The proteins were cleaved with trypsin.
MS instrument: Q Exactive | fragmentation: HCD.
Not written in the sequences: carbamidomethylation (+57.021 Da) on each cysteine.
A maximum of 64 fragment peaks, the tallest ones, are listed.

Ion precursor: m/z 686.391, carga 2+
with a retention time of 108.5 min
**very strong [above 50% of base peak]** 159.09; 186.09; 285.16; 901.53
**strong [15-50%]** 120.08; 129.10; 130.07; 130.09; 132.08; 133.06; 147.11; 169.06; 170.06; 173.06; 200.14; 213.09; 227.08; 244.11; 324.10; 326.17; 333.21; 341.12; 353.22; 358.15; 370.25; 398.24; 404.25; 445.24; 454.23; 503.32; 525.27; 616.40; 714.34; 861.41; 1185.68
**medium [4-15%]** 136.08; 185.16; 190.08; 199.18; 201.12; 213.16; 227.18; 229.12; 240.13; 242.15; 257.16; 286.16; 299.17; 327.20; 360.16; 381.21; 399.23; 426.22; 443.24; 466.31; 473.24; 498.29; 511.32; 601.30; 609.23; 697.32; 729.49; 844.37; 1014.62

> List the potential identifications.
{"WGNIGDIIVASVK": "strong, 90%"}

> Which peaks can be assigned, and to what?
- GNI internal, 285.16
- Imm-W, 159.09
- y(9), 901.53
- b(3), 358.15
- b(2), 244.11
- b(3)-NH3, 341.12
- y(4), 404.25
- y(1), 147.11
- y(5), 503.32
- y(3), 333.21
- y(1)-H2O, 129.10
- y(6), 616.40
- y(12), 1185.68
- y(1)-NH3, 130.09
- y(7), 729.49
- IGDI internal, 399.23
- y(10), 1014.62

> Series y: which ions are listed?
y1, y3, y4, y5, y6, y7, y9, y10 and y12.